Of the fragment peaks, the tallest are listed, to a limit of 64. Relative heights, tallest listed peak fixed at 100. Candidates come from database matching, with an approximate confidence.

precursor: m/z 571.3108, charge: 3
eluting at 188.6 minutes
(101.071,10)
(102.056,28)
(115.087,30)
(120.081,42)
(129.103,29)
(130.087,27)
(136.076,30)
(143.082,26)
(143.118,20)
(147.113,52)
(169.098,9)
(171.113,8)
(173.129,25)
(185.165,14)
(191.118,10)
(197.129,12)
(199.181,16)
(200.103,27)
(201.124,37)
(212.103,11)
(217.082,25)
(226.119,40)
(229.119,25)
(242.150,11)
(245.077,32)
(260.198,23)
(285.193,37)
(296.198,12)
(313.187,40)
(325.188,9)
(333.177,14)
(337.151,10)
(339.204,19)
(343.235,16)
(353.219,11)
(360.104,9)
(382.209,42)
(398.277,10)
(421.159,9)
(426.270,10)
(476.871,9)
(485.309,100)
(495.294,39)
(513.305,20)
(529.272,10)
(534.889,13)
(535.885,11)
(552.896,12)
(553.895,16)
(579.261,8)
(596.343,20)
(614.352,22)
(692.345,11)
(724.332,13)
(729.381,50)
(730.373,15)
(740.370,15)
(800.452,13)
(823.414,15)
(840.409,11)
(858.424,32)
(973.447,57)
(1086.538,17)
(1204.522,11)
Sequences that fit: {"AAGIISLLDEDEPQLK": 0.99}
Precursor mass error: +3.8 ppm
Cleavages seen: 13 of 15
Protein: 26S proteasome non-ATPase regulatory subunit 1 (PSMD1, Q99460)
Neutral mass: 1710.911 Da
Stretches of unproven order: P13-Q14
Fragment assignments: y1 (147.113) | y2 (260.198) | y4 (485.309) | y5 (614.352) | y6 (729.381) | y7 (858.424) | y8 (973.447) | y9 (1086.538) | b2 (143.082) | b3 (200.103) | b4 (313.187) | b5 (426.270) | b6 (513.305) | y1-H2O (129.103) | y1-NH3 (130.087) | y5-H2O (596.343) | y7-H2O (840.409) | b6-H2O (495.294) | a2 (115.087) | a4 (285.193) | a5 (398.277) | int. GI-CO (143.118) | int. GI (171.113) | int. IS-CO (173.129) | int. IS (201.124) | int. DE-CO (217.082) | int. PQ (226.119) | int. LD (229.119) | int. QL (242.150) | int. DE (245.077) | int. PQL (339.204) | int. DED (360.104) | Imm-Q (101.071) | Imm-E (102.056)

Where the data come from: Source organism: Homo sapiens. Conditions of this sample: material: colorectal tissue, microdissected cells (FFPE); clinical group: adenoma. The method of fragmentation was HCD.